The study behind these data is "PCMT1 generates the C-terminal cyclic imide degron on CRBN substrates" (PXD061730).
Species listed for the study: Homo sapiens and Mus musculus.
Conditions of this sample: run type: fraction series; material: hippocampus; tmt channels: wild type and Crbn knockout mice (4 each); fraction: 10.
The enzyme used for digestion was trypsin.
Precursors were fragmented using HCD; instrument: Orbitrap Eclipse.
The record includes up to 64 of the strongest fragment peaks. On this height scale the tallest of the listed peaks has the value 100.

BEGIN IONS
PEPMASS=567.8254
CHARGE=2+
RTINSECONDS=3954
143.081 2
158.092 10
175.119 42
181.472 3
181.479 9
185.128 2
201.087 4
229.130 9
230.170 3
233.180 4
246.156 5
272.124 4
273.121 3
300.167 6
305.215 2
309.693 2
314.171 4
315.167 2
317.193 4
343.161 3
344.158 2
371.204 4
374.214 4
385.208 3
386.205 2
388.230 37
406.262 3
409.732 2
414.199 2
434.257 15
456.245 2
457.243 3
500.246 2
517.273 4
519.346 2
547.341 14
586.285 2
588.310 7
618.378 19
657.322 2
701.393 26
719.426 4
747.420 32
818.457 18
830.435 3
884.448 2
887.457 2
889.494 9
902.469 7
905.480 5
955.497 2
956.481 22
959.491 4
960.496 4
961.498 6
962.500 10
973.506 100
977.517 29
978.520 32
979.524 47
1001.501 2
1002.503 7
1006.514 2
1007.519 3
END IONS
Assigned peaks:
int(AA)	143.081
y1-NH3+	158.092
y1+	175.119
int(LA)	185.128
int(AE)	201.087
y2-NH3+	229.130
y2+	246.156
int(AEA)	272.124
y3-NH3+	300.167
intact tag	305.215
int(LAE)	314.171
y3+	317.193
int(AEAA)	343.161
y4-NH3+	371.204
int(LAEA)	385.208
y4+	388.230
a1+	406.262
b1+	434.257
y5-NH3+	500.246
y5+	517.273
a2+	519.346
b2+	547.341
y6+	588.310
b3+	618.378
y7+	701.393
a4+	719.426
b4+	747.420
b5+	818.457
b6+	889.494
Candidate: (tmtpro)-ELAEAAAR
Match probability: 0.99
Modifications: a TMTpro tag on the N-terminus | Elemental formula: C42[13C]7H84N12[15N]2O16 | Bonds covered: 7 of 7 | Measured neutral mass: 1133.636 Da | Residues the ladder does not order: none